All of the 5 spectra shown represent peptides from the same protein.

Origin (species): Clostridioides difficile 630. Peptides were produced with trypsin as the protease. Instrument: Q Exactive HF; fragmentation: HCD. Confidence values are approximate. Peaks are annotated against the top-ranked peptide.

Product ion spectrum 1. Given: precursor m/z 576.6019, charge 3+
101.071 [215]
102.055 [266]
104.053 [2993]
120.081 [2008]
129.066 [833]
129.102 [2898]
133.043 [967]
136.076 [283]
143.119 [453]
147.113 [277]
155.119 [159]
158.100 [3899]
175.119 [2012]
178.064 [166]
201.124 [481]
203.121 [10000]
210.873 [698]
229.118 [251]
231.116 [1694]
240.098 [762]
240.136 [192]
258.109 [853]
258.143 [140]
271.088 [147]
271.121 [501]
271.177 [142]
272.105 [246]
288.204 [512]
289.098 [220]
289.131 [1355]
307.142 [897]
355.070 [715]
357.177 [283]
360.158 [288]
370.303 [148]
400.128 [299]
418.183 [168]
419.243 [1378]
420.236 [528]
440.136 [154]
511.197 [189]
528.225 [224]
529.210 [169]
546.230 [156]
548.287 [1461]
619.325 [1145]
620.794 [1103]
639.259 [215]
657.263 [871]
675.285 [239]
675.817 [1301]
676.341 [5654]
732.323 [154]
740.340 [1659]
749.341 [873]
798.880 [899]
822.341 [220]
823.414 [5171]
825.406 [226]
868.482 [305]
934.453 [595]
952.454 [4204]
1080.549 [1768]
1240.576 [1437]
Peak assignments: {"203.12": "a(2)", "676.34": "y(6)", "823.41": "y(7)", "952.45": "y(8)", "104.05": "imm. M", "175.12": "y(1)", "120.08": "imm. F", "1080.55": "y(9)", "231.12": "b(2)", "740.34": "y(12)-H2O++", "548.29": "y(4)", "1240.58": "y(10)", "419.24": "y(3)", "289.13": "int C[Carbamidomethyl]K", "675.82": "y(11)-H2O++", "619.33": "y(5)", "620.79": "y(10)++", "133.04": "imm. C(cam)", "798.88": "y(13)++", "749.34": "y(12)++", "258.11": "int EQ", "129.07": "int GA", "240.10": "int EQ-H2O", "934.45": "y(8)-H2O", "288.20": "y(2)", "201.12": "int VE-CO", "360.16": "b(3)", "357.18": "int VEQ", "102.06": "imm. E", "229.12": "int VE", "289.10": "int QC[Carbamidomethyl]", "101.07": "imm. Q", "240.14": "int KE-H2O", "546.23": "b(9)-H2O++", "271.18": "y(2)-NH3", "258.14": "int KE"}
Plausible peptides:
1. MVEQC[Carbamidomethyl]KEFGAEMLR (confidence 0.99)

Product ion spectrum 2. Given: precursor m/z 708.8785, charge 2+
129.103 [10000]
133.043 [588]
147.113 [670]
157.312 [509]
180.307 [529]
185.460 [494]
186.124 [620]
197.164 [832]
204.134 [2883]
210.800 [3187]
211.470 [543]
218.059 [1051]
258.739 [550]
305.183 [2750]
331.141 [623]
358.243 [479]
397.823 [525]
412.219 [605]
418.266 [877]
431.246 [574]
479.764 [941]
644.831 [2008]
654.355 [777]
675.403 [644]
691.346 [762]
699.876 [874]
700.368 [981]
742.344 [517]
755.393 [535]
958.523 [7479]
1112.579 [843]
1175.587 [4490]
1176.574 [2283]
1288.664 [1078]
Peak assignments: {"129.10": "y(1)-H2O", "958.52": "y(9)", "1175.59": "y(11)", "204.13": "y(2)", "305.18": "y(3)", "644.83": "y(12)++", "1288.66": "y(12)", "218.06": "int GC[Carbamidomethyl]", "700.37": "parent-NH3++", "479.76": "y(9)++", "418.27": "y(4)", "699.88": "parent-H2O++", "1112.58": "b(10)", "147.11": "y(1)", "675.40": "y(6)", "186.12": "y(2)-H2O", "412.22": "int PGEK", "133.04": "imm. C(cam)"}
Plausible peptides:
1. KIGC[Carbamidomethyl]PGEKELTGK (confidence 0.99)

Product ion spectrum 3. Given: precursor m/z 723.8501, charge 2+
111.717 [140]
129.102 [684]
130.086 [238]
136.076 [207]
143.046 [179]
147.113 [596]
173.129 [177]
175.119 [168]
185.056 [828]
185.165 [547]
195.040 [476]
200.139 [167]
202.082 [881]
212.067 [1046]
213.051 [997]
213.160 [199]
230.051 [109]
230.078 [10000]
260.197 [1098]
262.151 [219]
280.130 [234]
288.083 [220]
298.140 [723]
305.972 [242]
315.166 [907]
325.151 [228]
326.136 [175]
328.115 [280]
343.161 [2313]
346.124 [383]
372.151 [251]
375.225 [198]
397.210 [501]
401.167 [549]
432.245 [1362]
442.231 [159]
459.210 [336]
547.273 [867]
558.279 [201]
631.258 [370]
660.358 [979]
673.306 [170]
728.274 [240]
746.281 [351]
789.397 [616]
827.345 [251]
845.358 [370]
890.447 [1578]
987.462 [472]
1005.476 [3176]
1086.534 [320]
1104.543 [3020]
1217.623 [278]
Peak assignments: {"230.08": "b(2)", "1005.48": "y(9)", "1104.54": "y(10)", "343.16": "b(3)", "890.45": "y(8)", "432.25": "y(4)", "260.20": "y(2)", "212.07": "b(2)-H2O", "213.05": "b(2)-NH3", "660.36": "y(6)", "315.17": "a(3)", "202.08": "a(2)", "547.27": "y(5)", "129.10": "y(1)-H2O", "789.40": "y(7)", "147.11": "y(1)", "401.17": "int LDGD", "185.17": "int IV-CO", "987.46": "y(9)-H2O", "346.12": "int DTE", "459.21": "int DTEL", "1086.53": "y(10)-H2O", "328.12": "int DTE-H2O", "1217.62": "y(11)", "130.09": "y(1)-NH3", "325.15": "b(3)-H2O", "288.08": "int DGD", "213.16": "int IV", "375.23": "y(3)", "326.14": "b(3)-NH3", "442.23": "b(4)"}
Plausible peptides:
1. DNIVDTELDGDIK (confidence 0.99)

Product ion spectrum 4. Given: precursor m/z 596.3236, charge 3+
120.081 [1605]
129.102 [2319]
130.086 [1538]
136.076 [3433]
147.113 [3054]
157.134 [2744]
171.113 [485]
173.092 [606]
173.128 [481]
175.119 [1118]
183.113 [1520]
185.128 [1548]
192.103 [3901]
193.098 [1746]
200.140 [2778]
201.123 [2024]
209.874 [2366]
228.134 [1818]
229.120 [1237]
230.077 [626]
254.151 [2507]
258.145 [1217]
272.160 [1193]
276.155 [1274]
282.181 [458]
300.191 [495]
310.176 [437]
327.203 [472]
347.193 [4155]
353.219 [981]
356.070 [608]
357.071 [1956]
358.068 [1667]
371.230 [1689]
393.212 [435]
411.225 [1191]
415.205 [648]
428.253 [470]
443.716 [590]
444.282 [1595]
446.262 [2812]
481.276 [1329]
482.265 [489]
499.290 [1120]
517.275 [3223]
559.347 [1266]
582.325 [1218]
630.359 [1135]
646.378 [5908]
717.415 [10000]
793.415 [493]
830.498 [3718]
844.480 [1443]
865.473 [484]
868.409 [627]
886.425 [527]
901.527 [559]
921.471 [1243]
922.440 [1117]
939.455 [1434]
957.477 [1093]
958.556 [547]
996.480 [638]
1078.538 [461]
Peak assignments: {"717.42": "y(7)", "646.38": "y(6)", "347.19": "y(3)", "830.50": "y(8)", "147.11": "y(1)", "446.26": "y(4)", "200.14": "a(2)", "157.13": "int AI-CO", "254.15": "int VTA-H2O", "129.10": "y(1)-H2O", "201.12": "int VT", "228.13": "b(2)", "371.23": "int VVTA", "185.13": "int AI", "130.09": "y(1)-NH3", "183.11": "int VT-H2O", "939.46": "b(10)-H2O", "481.28": "b(5)-H2O", "276.16": "y(2)", "559.35": "y(5)", "582.33": "b(6)-H2O", "258.15": "y(2)-H2O", "272.16": "int VTA", "411.23": "b(4)-NH3", "499.29": "b(5)", "868.41": "b(9)-H2O", "230.08": "int ND", "173.09": "int TA", "901.53": "y(9)", "958.56": "y(10)", "886.43": "b(9)", "300.19": "int VVT", "482.27": "b(5)-NH3", "171.11": "int VA", "173.13": "int VT-CO", "327.20": "b(3)", "428.25": "b(4)", "282.18": "int VVT-H2O", "310.18": "b(3)-NH3"}
Plausible peptides:
1. QVVTATNDGAIASIVAEK (confidence 0.99)

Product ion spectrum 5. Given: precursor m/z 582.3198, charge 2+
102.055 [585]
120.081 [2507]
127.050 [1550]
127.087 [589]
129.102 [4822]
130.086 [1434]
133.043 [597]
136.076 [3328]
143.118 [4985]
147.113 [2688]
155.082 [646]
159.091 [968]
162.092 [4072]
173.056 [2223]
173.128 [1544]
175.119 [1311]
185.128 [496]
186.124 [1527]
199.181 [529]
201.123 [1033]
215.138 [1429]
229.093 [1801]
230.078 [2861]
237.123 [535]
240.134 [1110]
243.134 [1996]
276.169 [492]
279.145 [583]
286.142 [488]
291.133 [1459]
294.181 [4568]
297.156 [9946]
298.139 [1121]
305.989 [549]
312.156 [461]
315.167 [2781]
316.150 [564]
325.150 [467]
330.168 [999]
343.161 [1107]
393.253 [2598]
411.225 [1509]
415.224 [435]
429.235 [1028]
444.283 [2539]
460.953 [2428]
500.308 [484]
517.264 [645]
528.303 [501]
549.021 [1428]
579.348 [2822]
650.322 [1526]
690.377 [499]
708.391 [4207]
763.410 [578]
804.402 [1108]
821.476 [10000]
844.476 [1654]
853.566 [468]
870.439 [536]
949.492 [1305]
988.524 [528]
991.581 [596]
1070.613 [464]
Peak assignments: {"821.48": "y(7)", "129.10": "y(1)-H2O", "294.18": "y(2)", "708.39": "y(6)", "230.08": "b(3)", "579.35": "y(5)", "315.17": "a(4)", "147.11": "y(1)", "393.25": "y(3)", "120.08": "imm. F", "173.06": "b(2)", "130.09": "y(1)-NH3", "298.14": "int ESV-H2O", "343.16": "b(4)", "429.24": "int LESV", "330.17": "int LES", "991.58": "y(9)", "102.06": "imm. E", "316.15": "int ESV", "690.38": "y(6)-H2O", "276.17": "y(2)-H2O", "286.14": "int DGI", "325.15": "b(4)-H2O", "312.16": "int LES-H2O"}
Plausible peptides:
1. GDGILESVVFK (confidence 0.99)

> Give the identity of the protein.
Thioredoxin reductase (trxB3, Q185M7).

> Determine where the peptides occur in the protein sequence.
MVEQCKEFGAEMLR (67-80), DNIVDTELDGDIK (81-93), KIGCPGEKELTGK (117-129), GDGILESVVFK (208-218), QVVTATNDGAIASIVAEK (290-307).

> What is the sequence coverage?
69/315 residues (22%).